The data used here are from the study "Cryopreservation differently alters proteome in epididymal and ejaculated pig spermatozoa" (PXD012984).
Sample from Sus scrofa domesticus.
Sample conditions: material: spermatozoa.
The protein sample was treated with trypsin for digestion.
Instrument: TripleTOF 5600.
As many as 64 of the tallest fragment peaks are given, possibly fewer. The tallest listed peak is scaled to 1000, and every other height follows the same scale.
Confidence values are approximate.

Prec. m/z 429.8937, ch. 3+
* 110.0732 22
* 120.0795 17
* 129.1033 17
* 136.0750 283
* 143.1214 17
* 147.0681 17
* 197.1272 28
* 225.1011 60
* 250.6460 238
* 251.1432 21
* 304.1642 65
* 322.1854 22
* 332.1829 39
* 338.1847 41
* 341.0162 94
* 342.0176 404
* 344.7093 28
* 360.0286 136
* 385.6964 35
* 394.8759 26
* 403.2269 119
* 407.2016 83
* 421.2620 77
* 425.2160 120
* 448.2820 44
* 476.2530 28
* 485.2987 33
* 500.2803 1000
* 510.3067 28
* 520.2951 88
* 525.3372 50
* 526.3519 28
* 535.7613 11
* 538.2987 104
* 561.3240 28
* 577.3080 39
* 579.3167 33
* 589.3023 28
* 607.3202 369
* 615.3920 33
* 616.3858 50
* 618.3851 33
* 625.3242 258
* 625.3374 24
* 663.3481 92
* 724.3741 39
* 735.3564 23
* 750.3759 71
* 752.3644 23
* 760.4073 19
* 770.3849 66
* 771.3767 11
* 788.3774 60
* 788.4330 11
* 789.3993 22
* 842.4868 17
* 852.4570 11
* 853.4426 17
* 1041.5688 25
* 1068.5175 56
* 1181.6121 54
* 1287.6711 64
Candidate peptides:
- HSLSISYPVER (99%)
Modified residues: none; Chemical formula: C57H90N16O18; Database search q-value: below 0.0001; Measured neutral mass: 1286.659 Da; Residues the ladder does not order: H1-S2, E10-R11
Fragment matches:
y2	304.16
y3	403.23
y4	500.28
y4++	250.65
y5	663.35
y5++	332.18
y6	750.38
b2	225.10
b3	338.18
b4	425.22
b5	538.30
b6	625.32
b4-H2O	407.20
b5-H2O	520.30
b6-H2O	607.32
b7-H2O	770.38
b7-H2O++	385.70
a5	510.31
precursor	1287.67
int(PV)	197.13
imm(H)	110.07
imm(Y)	136.08